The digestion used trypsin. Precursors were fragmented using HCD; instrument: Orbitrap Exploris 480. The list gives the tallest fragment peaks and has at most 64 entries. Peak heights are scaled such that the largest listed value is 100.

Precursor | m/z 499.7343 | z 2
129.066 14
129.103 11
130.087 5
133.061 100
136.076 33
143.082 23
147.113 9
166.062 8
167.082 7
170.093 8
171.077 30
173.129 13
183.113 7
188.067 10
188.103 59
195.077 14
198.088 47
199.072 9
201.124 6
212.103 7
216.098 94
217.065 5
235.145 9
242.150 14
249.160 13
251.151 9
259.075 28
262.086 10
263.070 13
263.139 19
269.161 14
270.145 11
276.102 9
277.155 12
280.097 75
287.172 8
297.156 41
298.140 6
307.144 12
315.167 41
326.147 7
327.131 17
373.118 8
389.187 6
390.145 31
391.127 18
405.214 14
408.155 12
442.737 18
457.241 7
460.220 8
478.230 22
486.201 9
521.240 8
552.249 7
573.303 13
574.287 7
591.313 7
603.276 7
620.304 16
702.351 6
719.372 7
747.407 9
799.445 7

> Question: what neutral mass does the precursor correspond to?
997.454 Da, which is the difference m/z − 1.00728 multiplied by 2.

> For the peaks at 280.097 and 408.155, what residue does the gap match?
For a gap of 128.058, the match is glutamine (Q), with residue mass 128.059.

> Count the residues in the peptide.
It contains 8 residues.

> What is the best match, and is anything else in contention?
NTVYLQM[+15.9949]N
Posterior probability: 0.99

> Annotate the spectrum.
133.061 y1
136.076 Imm-Y
173.129 int. TV-CO
183.113 int. TV-H2O
188.103 a2
198.088 b2-H2O
199.072 b2-NH3
201.124 int. TV
216.098 b2
235.145 int. VY-CO
242.150 int. LQ
249.160 int. YL-CO
262.086 y2-H2O
263.070 y2-NH3
263.139 int. VY
276.102 int. QM[+15.9949]
277.155 int. YL
280.097 y2
287.172 a3
297.156 b3-H2O
298.140 b3-NH3
315.167 b3
389.187 int. LQM[+15.9949]
390.145 y3-H2O
391.127 y3-NH3
405.214 int. YLQ
408.155 y3
457.241 y4-CH4SO
460.220 b4-H2O
478.230 b4
521.240 y4
552.249 int. YLQM[+15.9949]
573.303 b5-H2O
574.287 b5-NH3
591.313 b5
620.304 y5-CH4SO
702.351 b6-NH3
719.372 b6

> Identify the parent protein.
Immunoglobulin alpha-2 heavy chain (P0DOX2), residues 76 to 83.

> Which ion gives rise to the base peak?
The ion y1 accounts for m/z 133.061: the last residue (N), charge 1+.

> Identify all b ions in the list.
b2, b3, b4, b5 and b6.

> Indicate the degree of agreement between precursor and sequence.
theoretical_mz=499.7342; error=+0.2 ppm.